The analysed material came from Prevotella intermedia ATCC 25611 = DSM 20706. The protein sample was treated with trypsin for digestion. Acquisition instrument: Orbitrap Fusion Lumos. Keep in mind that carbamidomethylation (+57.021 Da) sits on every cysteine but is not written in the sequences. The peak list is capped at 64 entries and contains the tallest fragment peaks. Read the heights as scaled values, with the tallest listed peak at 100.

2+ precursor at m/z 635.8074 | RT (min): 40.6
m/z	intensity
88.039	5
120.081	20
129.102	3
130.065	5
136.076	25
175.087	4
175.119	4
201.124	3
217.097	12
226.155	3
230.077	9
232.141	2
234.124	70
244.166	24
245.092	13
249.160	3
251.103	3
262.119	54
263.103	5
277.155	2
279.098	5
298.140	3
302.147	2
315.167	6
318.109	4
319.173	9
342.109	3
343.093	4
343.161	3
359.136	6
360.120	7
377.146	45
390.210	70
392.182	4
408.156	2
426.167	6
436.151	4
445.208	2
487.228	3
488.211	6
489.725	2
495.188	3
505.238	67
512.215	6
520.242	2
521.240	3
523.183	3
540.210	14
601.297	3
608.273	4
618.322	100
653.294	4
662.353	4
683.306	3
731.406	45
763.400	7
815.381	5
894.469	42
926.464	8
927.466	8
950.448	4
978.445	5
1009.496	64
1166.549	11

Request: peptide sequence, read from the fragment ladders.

A neutral mass of 1269.600 Da follows from the precursor at m/z 635.8074 with charge 2+.

y ladder (C-terminus first), start = water + proton (19.018):
y1 175.119: +156.101 = R
y2 232.141: +57.022 = G
y3 319.173: +87.032 = S
y4 390.210: +71.037 = A
y5 505.238: +115.028 = tentatively D
y6 618.322: +113.084 = L/I
y7 731.406: +113.084 = L/I
y8 894.469: +163.063 = Y
y9 1009.496: +115.027 = D
Spacing between the final y ion and MH+: 261.11 = a gap (could be F + N, in either order)

The b-ion series, read from the N-terminus, with a start of 1.007 (one proton):
b2 262.119: +261.112 = a gap (could be F + N, in either order)
b3 377.146: +115.027 = D
b4 540.210: +163.064 = Y
b5 653.294: +113.084 = L/I

So far the sequence reads [gap 261.112]DYLL[gap 115.028]ASGR, with masses in place of the unread parts. L is written for L/I.

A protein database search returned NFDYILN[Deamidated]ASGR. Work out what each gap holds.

NF accounts for the 261.112 gap (calc. 261.111).
N[Deamidated] accounts for the 115.028 gap (calc. 115.027).
Calculated mass 1269.599 Da; observed 1269.600 Da.

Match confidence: 0.99
Fragment matches: 175.119 y1, 232.141 y2, 319.173 y3, 390.210 y4, 505.238 y5, 618.322 y6, 731.406 y7, 894.469 y8, 1009.496 y9, 262.119 b2, 377.146 b3, 540.210 b4, 653.294 b5, 302.147 y3-NH3, 487.228 y5-H2O, 488.211 y5-NH3, 601.297 y6-NH3, 245.092 b2-NH3, 359.136 b3-H2O, 360.120 b3-NH3, 523.183 b4-NH3, 234.124 a2, 512.215 a4, 249.160 int(YI-CO), 251.103 int(DY-CO), 263.103 int(FD), 277.155 int(YI), 279.098 int(DY), 392.182 int(DYI), 426.167 int(FDY), 88.039 D immonium, 120.081 F immonium, 136.076 Y immonium